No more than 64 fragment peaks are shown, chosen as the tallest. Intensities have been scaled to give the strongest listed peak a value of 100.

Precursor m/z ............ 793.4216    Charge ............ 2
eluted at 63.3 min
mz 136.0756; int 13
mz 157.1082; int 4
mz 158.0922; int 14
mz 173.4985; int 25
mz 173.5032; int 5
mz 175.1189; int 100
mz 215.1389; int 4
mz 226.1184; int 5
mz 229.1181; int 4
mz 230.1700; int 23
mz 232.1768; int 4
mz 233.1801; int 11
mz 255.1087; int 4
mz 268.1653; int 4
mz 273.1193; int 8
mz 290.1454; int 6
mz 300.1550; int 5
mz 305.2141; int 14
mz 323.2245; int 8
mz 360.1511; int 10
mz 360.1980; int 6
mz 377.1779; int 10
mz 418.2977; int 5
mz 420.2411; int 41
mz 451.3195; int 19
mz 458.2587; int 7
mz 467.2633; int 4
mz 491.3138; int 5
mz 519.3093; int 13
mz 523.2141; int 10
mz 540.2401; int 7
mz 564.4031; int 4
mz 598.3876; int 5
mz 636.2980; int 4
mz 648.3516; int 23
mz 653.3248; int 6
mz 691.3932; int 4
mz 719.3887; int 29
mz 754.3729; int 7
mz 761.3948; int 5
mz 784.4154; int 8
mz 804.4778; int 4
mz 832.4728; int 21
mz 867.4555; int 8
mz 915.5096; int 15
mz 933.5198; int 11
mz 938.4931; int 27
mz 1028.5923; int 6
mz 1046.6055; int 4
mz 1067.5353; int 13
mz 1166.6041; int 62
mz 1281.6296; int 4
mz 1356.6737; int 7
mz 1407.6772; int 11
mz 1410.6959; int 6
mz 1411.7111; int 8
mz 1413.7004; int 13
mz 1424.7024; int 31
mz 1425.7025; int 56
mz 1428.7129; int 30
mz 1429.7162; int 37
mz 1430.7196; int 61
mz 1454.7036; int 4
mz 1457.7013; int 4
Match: (+304.21)-DVEALTLYSDR 0.99
PTMs: a TMTpro tag on the N-terminus
Mass error: -2.1 ppm
Cleavages seen: 10 of 10
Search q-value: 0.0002
Measured neutral mass: 1584.829 Da
Assignments: y1 = 175.1189, y10 = 1166.6041, b1 = 420.2411, b4 = 719.3887, y8 = 938.4931, b3 = 648.3516, b5 = 832.4728, b6-H2O = 915.5096, cleaved tag = 305.2141, y1-NH3 = 158.0922, b2 = 519.3093, y9 = 1067.5353, Imm-Y = 136.0756, b6 = 933.5198, y4-NH3 = 523.2141, y3 = 377.1779, y3-NH3 = 360.1511, y7 = 867.4555, y2-NH3 = 273.1193, precursor-H2O++ = 784.4154, y6 = 754.3729, y4 = 540.2401, y2 = 290.1454, y5 = 653.3248, b7-H2O = 1028.5923, int(VEA) = 300.1550, a2 = 491.3138, y5-NH3 = 636.2980, a5 = 804.4778, a4 = 691.3932, int(LT) = 215.1389, b7 = 1046.6055, int(VE) = 229.1181, y1-H2O = 157.1082

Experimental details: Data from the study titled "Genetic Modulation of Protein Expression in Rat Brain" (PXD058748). Organism of origin: Rattus norvegicus. Experimental condition: material: whole brain. Enzyme used for proteolysis: trypsin. How were the spectra acquired? On Orbitrap Fusion, using HCD.